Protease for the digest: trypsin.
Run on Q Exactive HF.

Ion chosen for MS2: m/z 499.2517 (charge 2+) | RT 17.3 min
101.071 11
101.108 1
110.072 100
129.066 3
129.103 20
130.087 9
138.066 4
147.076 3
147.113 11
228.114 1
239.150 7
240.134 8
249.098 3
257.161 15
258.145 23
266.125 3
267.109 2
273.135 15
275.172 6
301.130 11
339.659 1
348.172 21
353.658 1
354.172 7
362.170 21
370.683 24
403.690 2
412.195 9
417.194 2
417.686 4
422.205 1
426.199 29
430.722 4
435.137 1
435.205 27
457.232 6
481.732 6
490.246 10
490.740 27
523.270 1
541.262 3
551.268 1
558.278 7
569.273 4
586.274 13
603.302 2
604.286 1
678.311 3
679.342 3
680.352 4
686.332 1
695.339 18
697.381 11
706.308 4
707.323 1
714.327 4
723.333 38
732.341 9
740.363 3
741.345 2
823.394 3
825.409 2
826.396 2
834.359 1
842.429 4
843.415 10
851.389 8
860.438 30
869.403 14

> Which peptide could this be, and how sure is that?
HYREHQK
Certainty: 99%
Next best: none

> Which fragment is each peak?
ion	m/z
y1+	147.11
y2+	275.17
y5+	697.38
y6+	860.44
y6++	430.72
b2+	301.13
b3+	457.23
b4+	586.27
b5+	723.33
b5++	362.17
b6+	851.39
b6++	426.20
y1-H2O+	129.10
y1-NH3+	130.09
y2-H2O+	257.16
y2-NH3+	258.15
y5-NH3+	680.35
y6-H2O+	842.43
y6-NH3+	843.42
y6-NH3++	422.21
b5-NH3+	706.31
b5-NH3++	353.66
b6-NH3+	834.36
b6-H2O++	417.19
b6-NH3++	417.69
a2+	273.14
a4+	558.28
a5+	695.34
a6+	823.39
precursor-H2O++	490.25
precursor-NH3++	490.74
int EH-H2O	249.10
int HQ	266.13
int EH	267.11
int REHQ	551.27
immonium Q	101.07
immonium K	101.11
immonium H	110.07

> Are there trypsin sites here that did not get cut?
1 altogether: after R3.

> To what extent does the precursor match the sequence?
Theory gives m/z 499.2518; the error is then -0.1 ppm.